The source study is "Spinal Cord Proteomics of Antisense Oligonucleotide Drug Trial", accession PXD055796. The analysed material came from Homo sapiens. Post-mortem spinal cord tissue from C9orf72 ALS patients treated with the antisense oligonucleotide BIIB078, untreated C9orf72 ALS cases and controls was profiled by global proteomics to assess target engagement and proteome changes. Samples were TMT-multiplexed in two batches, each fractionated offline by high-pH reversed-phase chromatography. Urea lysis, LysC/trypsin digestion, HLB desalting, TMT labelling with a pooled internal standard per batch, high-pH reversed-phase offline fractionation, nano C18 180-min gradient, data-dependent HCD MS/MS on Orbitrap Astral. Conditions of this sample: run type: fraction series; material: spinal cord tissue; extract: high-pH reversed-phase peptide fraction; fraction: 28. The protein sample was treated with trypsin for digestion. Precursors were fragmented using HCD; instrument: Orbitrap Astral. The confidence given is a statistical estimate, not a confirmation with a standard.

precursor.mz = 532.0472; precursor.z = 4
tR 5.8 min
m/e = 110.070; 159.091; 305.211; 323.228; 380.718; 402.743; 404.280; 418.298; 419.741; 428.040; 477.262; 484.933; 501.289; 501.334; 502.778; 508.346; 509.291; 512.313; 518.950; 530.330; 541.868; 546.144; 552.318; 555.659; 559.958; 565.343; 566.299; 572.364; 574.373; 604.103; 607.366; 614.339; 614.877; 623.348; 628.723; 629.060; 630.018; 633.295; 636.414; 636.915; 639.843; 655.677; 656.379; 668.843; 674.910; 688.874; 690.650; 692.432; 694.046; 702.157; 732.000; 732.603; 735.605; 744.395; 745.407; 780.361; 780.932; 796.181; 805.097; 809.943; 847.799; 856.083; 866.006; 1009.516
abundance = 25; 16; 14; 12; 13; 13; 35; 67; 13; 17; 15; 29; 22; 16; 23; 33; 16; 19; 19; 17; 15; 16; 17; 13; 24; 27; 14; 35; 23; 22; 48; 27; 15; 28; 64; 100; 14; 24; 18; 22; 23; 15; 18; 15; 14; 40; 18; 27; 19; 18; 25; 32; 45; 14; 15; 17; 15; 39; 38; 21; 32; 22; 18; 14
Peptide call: (+304.21)-IM(+15.99)IAMLDRDHTGK(+304.21), 95%
Modified residues: a TMTpro tag on the N-terminus, oxidation on M2 and a TMTpro tag on K13 | Formula: C79[13C]14H159N21[15N]4O26S2 | Theoretical neutral mass: 2124.1681 Da | Explained intensity: 18% | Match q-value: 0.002 | Protein match: Grancalcin (GCA, P28676) | Protein positions: 96-108 | Neutral mass: 2124.160 Da | Order not shown by the fragments: I3-A4, L6-D7, R8-T11, G12-K13
Interpreted peaks: H immonium at 110.070 | b1 at 418.298 | y2 at 508.346 | y6²⁺ at 509.291 | b2 at 565.343 | y8-H2O²⁺ at 614.339 | y8²⁺ at 623.348 | y9²⁺ at 688.874 | y11²⁺ at 780.932